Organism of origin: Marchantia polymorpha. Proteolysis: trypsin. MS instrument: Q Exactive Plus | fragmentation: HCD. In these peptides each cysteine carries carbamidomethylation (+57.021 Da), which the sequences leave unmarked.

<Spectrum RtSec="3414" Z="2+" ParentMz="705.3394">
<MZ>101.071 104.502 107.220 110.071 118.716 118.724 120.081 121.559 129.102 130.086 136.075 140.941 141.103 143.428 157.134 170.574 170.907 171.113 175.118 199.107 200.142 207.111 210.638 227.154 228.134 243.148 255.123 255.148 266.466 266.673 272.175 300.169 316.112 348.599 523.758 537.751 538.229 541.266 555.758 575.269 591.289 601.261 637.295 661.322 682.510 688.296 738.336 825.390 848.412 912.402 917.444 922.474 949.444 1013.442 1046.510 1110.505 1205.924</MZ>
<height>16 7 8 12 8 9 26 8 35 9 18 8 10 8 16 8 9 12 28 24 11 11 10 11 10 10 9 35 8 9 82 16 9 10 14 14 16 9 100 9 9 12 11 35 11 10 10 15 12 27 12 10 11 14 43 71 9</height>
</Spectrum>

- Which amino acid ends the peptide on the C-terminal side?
  The residue is arginine (R).

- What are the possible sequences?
  WLPTSSTVSM[+15.9949]ER (confident, 99%)

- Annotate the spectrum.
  {"555.758": "y(10)++", "272.175": "a(2)", "1110.505": "y(10)", "1046.510": "y(10)-CH4SO", "175.118": "y(1)", "912.402": "y(8)", "300.169": "b(2)", "538.229": "y(4)", "825.390": "y(7)", "1013.442": "y(9)", "523.758": "y(10)-CH4SO++", "848.412": "y(8)-CH4SO", "637.295": "y(5)", "738.336": "y(6)"}

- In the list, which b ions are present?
  b2.